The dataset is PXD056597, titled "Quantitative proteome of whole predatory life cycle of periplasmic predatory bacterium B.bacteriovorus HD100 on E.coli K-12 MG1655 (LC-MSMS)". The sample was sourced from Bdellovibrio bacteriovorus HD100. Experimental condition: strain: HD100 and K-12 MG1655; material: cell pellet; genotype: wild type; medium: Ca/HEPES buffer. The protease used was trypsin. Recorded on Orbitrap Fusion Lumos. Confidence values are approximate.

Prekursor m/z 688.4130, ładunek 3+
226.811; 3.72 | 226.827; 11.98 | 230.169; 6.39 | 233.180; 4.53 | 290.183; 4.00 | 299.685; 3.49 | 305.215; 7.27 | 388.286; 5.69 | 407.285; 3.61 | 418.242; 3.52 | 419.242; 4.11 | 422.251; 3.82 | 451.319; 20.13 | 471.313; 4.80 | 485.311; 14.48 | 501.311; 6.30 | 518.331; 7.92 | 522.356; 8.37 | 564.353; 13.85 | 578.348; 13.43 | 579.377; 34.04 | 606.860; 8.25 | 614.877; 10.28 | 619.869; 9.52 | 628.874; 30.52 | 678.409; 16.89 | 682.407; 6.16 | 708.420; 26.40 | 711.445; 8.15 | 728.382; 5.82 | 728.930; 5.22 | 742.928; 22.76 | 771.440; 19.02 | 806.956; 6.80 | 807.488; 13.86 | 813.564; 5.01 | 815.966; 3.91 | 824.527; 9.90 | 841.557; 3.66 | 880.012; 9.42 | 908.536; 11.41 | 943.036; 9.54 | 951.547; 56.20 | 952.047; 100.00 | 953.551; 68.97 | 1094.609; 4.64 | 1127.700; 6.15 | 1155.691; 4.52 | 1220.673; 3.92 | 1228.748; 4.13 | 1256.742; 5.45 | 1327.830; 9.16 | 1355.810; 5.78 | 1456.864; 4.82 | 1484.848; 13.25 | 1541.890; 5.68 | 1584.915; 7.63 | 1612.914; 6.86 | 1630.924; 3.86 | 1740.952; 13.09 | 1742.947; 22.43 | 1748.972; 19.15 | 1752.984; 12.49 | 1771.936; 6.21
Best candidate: (tmtpro)-GRPLIQWTVEGAK(tmtpro) (confidence 0.99)
Mods: a TMTpro tag on the N-terminus and a TMTpro tag on K13
Monoisotopic mass: 2062.2184 Da
Share of listed intensity explained: 45%
Backbone bonds with an ion: 9 of 12
From protein: 3-deoxy-manno-octulosonate cytidylyltransferase (kdsB, Q6MPP1)
Residues: 26-38
Residues the ladder does not order: G1-R2, P3-I5
Marked peaks: 579.377 = y3; 628.874 = b8(2+); 708.420 = y4; 742.928 = b10(2+); 451.319 = y1; 771.440 = b11(2+); 678.409 = b9(2+); 485.311 = b6(2+); 807.488 = y5; 578.348 = b7(2+); 1484.848 = b10; 908.536 = y6; 824.527 = b5-17; 619.869 = b8-18(2+); 522.356 = y2; 711.445 = b4-17; 518.331 = b2; 1584.915 = a12; 305.215 = intact tag; 1612.914 = b12; 806.956 = b12(2+); 501.311 = b2-17; 682.407 = precursor-18(3+); 1127.700 = a7; 1355.810 = b9; 1256.742 = b8; 813.564 = a5; 1456.864 = a10; 1094.609 = y7; 1155.691 = b7; 1228.748 = a8; 841.557 = b5; 299.685 = b3-17(2+)